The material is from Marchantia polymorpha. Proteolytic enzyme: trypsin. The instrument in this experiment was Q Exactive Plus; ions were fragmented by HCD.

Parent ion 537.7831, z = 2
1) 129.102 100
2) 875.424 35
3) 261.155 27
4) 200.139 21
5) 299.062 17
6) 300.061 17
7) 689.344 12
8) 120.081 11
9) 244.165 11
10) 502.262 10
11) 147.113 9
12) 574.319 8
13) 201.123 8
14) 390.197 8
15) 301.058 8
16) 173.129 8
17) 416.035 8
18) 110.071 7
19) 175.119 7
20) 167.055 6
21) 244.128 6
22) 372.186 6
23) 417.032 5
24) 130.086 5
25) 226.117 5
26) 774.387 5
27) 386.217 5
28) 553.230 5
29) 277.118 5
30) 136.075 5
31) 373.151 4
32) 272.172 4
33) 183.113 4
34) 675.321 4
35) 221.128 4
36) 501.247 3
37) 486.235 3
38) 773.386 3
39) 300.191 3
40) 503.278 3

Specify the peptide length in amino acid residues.
It has 9 residues.

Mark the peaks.
y1 +K at 147.113 | y2 +N at 261.155 | y3 +E at 390.197 | y4 +I at 503.278 | y5 +A at 574.319 | y6 +D at 689.344 | y7 +W at 875.424 | y8++ +K at 502.262 | b2 +AK at 200.139 | b3 +W at 386.217 | b4 +D at 501.247 | y1-H2O at 129.102 | y1-NH3 at 130.086 | y2-NH3 at 244.128 | y3-H2O at 372.186 | b2-NH3 at 183.113 | int WDA at 373.151 | int WDAI at 486.235

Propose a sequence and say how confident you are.
AKWDAIENK
Estimated confidence: 99%

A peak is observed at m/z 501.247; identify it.
For m/z 501.247, the assignment is b4: the first 4 residues (AKWD), charge 1+.

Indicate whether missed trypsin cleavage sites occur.
Uncut after K2; total 1.